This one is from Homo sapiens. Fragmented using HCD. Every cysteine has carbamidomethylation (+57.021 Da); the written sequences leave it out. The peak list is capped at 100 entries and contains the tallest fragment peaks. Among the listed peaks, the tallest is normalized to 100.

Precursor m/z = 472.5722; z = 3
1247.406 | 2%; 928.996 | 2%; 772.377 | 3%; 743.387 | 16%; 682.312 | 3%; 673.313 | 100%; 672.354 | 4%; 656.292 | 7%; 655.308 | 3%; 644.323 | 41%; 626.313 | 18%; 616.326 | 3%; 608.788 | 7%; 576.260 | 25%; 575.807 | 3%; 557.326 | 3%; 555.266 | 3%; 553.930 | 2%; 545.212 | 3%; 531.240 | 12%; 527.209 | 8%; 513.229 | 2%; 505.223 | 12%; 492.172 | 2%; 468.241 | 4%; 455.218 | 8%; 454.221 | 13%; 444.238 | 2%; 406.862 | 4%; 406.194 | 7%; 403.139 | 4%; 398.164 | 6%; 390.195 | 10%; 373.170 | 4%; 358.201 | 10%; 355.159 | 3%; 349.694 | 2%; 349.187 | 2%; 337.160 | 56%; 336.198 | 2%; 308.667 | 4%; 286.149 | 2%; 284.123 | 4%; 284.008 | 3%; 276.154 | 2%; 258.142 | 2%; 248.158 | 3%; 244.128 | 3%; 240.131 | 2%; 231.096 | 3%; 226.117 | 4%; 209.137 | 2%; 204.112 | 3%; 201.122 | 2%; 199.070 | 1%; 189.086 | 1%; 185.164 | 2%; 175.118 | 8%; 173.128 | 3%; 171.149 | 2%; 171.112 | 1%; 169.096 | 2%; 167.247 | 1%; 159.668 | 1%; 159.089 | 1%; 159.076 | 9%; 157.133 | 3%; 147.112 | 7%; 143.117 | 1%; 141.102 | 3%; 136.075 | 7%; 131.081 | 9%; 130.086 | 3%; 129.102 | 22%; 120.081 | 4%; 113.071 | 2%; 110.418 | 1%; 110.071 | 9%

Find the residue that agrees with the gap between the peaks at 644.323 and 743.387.
They sit 99.064 apart, and that matches valine (V) (residue mass 99.068).

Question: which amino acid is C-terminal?
Residue: lysine (K).

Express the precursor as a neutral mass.
1414.695 Da, the result of (m/z minus 1.00728) times 3.

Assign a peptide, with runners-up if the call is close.
ASEDKLVPADNEK (99%)

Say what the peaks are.
| m/z | ion |
|---|---|
| 673.313 | y6 |
| 337.160 | y6(2+) |
| 644.323 | b6 |
| 576.260 | y5 |
| 129.102 | y1-H2O |
| 626.313 | b6-H2O |
| 743.387 | b7 |
| 531.240 | b5 |
| 505.223 | y4 |
| 390.195 | y3 |
| 159.076 | b2 |
| 131.081 | a2 |
| 527.209 | internal PADNE |
| 656.292 | y6-NH3 |
| 147.112 | y1 |
| 398.164 | internal PADN |
| 373.170 | y3-NH3 |
| 403.139 | b4 |
| 284.123 | internal PAD |
| 616.326 | a6 |
| 655.308 | y6-H2O |
| 130.086 | y1-NH3 |
| 772.377 | y7 |
| 244.128 | internal DK |
| 141.102 | internal PA-CO |
| 258.142 | y2-H2O |
| 169.096 | internal PA |
| 276.154 | y2 |
| 513.229 | b5-H2O |

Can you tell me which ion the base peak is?
m/z 673.313 corresponds to y6, i.e. the last 6 residues (PADNEK), charge 1+.